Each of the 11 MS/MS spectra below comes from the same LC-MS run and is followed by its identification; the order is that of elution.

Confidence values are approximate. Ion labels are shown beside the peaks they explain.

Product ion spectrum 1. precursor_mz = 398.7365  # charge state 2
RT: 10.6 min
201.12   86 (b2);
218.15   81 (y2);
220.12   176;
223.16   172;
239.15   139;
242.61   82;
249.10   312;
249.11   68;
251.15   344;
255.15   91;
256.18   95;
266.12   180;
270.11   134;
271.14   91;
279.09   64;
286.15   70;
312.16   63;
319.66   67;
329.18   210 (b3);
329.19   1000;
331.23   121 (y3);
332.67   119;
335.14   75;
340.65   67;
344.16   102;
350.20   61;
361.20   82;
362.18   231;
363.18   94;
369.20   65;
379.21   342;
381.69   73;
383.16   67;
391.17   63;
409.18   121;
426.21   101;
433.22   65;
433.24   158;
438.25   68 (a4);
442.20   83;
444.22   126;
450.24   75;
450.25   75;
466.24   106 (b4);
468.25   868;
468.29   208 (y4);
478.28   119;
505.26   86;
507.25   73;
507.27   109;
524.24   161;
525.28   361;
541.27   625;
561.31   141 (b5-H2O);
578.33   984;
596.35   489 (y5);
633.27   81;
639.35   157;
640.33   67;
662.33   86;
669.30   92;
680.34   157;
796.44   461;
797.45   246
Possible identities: {"TVQHIAK": "85%"}
Mods: none
Residues the ladder does not order: T1-V2, A6-K7

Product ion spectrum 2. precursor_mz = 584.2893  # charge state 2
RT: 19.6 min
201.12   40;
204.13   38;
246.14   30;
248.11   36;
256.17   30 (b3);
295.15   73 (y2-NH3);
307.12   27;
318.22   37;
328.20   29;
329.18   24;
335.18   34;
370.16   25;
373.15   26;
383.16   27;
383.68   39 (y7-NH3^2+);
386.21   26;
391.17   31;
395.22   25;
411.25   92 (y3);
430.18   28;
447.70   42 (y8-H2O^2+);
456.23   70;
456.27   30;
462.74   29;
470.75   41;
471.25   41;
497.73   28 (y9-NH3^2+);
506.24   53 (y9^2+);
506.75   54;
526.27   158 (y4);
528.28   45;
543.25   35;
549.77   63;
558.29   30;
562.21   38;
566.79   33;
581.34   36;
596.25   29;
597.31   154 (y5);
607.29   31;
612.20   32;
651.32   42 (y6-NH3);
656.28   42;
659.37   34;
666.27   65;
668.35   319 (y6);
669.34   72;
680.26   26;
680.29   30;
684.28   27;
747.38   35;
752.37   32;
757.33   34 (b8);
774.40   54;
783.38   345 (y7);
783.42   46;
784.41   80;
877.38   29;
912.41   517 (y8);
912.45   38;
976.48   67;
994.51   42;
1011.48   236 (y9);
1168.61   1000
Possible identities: {"GVVEDAADVHR": "99%"}
Mods: none
Residues the ladder does not order: G1-V2, V9-R11

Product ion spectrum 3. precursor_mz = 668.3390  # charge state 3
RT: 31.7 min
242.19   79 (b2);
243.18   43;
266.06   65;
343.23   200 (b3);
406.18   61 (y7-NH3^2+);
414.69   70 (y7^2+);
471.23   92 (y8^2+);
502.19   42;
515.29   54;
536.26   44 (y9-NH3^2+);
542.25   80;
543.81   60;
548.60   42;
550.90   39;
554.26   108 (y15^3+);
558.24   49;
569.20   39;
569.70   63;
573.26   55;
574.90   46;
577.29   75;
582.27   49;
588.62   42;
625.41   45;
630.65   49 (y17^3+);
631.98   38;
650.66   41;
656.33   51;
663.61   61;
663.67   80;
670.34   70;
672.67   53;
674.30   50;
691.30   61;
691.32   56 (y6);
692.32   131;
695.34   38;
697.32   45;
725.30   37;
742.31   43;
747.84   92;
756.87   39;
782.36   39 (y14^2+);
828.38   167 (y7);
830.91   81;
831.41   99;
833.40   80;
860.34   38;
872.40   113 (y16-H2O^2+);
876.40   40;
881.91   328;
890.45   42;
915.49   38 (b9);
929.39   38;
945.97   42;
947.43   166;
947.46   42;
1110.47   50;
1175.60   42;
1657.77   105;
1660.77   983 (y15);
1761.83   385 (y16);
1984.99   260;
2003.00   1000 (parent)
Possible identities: {"LKTPATSESFIHDGSAWR": "90%"}
Mods: none
Residues the ladder does not order: A5-S9, D13-R18

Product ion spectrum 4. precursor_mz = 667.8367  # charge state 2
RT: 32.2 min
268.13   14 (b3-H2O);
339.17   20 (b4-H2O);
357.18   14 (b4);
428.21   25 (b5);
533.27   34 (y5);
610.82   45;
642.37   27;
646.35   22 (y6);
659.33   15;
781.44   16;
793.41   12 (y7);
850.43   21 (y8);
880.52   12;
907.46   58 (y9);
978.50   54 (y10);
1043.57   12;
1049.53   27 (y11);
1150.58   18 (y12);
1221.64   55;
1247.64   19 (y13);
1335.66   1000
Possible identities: {"SPTAAGGFLGDSVR": "99%"}
Mods: none
Residues the ladder does not order: G10-R14

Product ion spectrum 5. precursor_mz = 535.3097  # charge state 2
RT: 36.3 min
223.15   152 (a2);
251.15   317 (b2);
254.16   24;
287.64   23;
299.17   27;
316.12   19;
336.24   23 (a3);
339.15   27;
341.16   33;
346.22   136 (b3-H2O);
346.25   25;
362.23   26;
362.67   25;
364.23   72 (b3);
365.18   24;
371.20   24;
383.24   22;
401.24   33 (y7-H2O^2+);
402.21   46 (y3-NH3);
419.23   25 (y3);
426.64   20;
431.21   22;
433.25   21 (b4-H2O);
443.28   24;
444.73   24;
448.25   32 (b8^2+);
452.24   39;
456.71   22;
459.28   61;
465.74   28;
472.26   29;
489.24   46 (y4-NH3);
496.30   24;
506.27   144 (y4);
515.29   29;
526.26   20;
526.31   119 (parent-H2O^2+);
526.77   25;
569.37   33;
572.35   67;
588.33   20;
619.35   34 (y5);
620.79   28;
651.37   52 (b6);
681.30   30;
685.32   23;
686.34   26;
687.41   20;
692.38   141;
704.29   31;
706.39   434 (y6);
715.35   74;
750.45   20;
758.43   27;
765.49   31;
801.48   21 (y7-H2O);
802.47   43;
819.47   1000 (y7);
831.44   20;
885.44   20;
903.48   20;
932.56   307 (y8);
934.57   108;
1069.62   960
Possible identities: {"HLLSLSPFR": "99%"}
Mods: none
Residues the ladder does not order: P7-F8

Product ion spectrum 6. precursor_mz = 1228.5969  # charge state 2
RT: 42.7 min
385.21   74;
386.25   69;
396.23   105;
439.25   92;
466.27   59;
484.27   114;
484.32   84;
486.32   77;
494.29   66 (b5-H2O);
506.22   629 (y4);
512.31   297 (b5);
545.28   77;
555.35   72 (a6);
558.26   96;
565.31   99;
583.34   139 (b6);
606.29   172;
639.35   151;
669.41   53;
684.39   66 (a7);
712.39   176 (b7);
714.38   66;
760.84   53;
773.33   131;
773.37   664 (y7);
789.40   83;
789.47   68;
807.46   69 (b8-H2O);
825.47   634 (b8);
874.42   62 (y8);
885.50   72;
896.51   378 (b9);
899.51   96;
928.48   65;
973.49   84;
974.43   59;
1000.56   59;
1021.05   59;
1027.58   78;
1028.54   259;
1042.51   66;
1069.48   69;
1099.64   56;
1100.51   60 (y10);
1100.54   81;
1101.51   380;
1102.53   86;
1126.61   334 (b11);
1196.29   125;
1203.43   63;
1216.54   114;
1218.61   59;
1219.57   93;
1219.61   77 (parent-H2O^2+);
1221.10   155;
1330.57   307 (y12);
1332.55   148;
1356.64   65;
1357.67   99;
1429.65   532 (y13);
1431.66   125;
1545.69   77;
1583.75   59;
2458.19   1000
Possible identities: {"EVIAVAEIAMVDDPETPAVDESR": "99%"}
Mods: none
Residues the ladder does not order: E1-V5, P14-E15, P17-V19, D20-R23

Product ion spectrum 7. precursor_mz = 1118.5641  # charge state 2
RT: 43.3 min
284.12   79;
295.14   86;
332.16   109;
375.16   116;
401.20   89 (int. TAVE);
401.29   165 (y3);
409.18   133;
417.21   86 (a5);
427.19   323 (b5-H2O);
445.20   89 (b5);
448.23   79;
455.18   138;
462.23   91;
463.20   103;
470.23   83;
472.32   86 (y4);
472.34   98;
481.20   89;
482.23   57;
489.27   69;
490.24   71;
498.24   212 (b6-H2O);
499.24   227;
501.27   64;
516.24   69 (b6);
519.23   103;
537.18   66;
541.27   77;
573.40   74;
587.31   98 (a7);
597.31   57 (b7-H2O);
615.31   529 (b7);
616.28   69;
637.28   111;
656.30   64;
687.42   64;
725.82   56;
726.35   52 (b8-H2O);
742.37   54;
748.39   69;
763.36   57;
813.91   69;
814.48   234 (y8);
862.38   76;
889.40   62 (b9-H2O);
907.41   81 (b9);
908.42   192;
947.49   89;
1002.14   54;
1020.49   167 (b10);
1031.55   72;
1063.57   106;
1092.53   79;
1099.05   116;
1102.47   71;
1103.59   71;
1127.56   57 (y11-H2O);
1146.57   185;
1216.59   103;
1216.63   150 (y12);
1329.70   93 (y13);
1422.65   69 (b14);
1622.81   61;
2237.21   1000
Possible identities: {"NASATAVEYLADDTGADVALLR": "90%"}
Mods: none
Residues the ladder does not order: N1-T5, E8-Y9, A11-T14, G15-V18, L20-R22

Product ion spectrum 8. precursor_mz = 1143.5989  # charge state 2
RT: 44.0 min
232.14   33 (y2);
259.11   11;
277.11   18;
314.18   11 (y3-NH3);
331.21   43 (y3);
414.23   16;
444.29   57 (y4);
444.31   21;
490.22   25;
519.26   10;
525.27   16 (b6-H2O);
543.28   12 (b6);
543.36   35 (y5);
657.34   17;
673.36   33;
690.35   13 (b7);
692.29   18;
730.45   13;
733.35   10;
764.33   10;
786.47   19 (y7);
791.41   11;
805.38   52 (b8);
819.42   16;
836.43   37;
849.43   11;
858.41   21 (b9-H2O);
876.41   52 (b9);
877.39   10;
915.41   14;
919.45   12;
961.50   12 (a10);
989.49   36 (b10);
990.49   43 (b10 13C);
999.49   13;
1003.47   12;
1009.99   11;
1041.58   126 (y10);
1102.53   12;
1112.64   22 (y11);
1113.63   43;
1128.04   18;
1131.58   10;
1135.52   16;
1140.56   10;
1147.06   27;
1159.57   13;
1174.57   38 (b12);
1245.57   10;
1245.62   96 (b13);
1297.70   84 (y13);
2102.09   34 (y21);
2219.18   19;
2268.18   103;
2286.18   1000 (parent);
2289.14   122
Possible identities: {"LAAGETFDAIGQAPTGGWVLVGR": "99%"}
Mods: none
Residues the ladder does not order: L1-A2, A3-T6, G11-Q12, P14-G16, G17-W18, G22-R23

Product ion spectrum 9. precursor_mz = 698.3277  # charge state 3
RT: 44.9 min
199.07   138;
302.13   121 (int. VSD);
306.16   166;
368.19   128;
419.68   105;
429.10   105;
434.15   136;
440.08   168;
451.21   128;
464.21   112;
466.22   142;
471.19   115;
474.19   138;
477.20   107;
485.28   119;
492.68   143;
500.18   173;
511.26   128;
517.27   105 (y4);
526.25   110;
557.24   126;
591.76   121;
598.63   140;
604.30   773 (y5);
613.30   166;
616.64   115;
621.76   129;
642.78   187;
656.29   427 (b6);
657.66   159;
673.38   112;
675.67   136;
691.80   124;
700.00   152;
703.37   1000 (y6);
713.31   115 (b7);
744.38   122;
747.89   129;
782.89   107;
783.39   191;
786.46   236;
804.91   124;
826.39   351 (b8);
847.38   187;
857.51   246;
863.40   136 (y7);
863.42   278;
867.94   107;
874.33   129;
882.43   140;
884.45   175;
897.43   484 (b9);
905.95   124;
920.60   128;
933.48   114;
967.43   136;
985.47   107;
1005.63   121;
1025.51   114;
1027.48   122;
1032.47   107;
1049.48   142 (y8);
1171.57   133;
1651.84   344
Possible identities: {"DPTVENGLAFWC(cam)VSDNLR": "99%"}
Mods: carbamidomethylation on C12
Residues the ladder does not order: D1-N6, D15-R18

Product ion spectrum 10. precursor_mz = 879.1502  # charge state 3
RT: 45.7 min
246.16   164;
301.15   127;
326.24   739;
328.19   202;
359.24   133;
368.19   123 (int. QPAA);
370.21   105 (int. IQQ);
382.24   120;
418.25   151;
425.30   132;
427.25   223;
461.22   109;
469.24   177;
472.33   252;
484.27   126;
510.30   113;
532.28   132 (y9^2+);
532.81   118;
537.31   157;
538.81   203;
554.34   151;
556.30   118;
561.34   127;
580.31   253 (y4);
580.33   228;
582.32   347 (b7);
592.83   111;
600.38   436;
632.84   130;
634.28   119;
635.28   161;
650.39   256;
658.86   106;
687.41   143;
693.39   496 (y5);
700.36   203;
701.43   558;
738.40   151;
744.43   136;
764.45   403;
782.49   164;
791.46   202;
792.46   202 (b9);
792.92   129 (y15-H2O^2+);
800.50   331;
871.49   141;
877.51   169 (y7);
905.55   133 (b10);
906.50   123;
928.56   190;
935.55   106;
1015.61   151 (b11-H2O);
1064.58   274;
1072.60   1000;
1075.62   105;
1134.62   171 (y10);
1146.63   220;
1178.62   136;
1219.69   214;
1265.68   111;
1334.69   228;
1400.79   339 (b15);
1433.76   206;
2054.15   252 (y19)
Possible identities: {"AALPAGTPLIQQPAATAEGLALYLER": "90%"}
Mods: none
Residues the ladder does not order: A1-T7, P8-L9, Q11-A15, E18-G19, L20-A21, Y23-R26

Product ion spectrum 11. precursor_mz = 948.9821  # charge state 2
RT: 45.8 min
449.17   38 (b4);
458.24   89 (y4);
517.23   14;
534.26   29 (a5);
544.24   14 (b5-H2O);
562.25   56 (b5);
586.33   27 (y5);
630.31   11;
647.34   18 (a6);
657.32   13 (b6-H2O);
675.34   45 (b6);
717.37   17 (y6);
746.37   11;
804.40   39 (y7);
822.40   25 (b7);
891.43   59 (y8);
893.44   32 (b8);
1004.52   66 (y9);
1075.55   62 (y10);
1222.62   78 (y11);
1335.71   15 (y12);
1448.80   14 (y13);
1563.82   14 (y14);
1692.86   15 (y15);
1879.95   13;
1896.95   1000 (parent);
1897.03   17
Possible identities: {"GFEDLLFALSSMKPADR": "99%"}
Mods: none
Residues the ladder does not order: G1-F2, P14-R17

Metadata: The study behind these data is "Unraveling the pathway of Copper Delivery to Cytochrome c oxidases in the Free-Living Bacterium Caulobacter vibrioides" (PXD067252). The sample material stems from Caulobacter vibrioides NA1000. Protease: trypsin. MS instrument: timsTOF Pro.